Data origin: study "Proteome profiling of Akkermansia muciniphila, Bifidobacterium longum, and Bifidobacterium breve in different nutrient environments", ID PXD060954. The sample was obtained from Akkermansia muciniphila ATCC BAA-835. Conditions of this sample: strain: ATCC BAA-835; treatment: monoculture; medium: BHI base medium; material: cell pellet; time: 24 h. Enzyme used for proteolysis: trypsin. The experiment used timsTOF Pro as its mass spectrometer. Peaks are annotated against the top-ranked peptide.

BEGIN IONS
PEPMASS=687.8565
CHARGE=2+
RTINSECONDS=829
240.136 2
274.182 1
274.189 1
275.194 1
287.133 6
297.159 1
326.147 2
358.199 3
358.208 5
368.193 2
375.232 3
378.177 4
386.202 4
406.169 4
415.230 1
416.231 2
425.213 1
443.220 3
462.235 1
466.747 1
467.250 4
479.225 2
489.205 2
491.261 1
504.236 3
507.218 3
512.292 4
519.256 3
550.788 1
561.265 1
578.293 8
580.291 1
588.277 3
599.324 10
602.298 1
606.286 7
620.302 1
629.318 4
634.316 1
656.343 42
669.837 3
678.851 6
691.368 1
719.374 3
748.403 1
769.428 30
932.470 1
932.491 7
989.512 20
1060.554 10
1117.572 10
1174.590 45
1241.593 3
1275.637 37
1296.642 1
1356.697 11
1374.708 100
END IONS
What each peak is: y2 +VR = 274.189; y3 +T = 375.232; y4 +H = 512.292; y5 +S = 599.324; y6 +G = 656.343; y7 +I = 769.428; y8 +Y = 932.491; y8^2+ = 466.747; y9 +G = 989.512; y10 +A = 1060.554; y11 +G = 1117.572; y12 +G = 1174.590; y13 +T = 1275.637; b5 = 386.202; b6 +G = 443.220; b7 +Y = 606.286; b8 +I = 719.374; y3-NH3 = 358.208; y13-H2O^2+ = 629.318; b3-H2O = 240.136; b5-H2O = 368.193; b6-H2O = 425.213; b7-H2O = 588.277; a6 = 415.230; a7 = 578.293; parent-H2O^2+ = 678.851; parent = 1374.708; internal TGGA = 287.133; internal SHT = 326.147
Plausible peptides:
  VTGGAGYIGSHTVR: near certain
Chemical formula: C59H95N19O19; Monoisotopic mass: 1373.7052 Da; Mass error: -4.9 ppm; Explained intensity: 85%; Bond coverage: 12 of 13; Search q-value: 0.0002; Protein's organism: Akkermansia muciniphila; Precursor neutral mass: 1373.698 Da; Specificity: one end was not made by the enzyme; Residues the ladder does not order: V13-R14